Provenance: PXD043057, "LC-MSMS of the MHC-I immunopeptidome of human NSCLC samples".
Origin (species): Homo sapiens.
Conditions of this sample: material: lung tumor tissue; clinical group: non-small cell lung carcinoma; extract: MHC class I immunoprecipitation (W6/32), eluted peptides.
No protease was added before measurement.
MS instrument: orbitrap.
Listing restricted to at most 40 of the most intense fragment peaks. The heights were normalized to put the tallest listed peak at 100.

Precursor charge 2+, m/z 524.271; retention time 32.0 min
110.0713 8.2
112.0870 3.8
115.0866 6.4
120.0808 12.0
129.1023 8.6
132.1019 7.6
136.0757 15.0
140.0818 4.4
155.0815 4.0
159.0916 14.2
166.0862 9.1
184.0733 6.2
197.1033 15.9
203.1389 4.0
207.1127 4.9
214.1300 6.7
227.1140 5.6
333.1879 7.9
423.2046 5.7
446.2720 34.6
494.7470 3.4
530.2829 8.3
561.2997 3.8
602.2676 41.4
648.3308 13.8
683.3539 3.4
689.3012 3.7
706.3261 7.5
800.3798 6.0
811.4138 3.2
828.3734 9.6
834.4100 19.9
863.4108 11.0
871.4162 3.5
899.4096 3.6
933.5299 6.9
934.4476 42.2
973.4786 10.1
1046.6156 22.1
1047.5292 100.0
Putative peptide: GRWSDSRAL
Confidence: secure
PTMs: none
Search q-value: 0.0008
Protein: Actin-binding protein IPP (IPP, Q9Y573)
Species: Homo sapiens
Precursor neutral mass: 1046.527 Da
Residues whose order the peaks leave open: G1-R2
Fragment annotation:
112.0870  immonium R-NH3
132.1019  y1
159.0916  immonium W
197.1033  b2-NH3
203.1389  y2
214.1300  b2
423.2046  b7++
446.2720  y4
561.2997  y5
602.2676  b5
648.3308  y6
689.3012  b6
828.3734  b7-NH3
834.4100  y7
899.4096  b8-NH3
973.4786  y8-NH3
1047.5292  precursor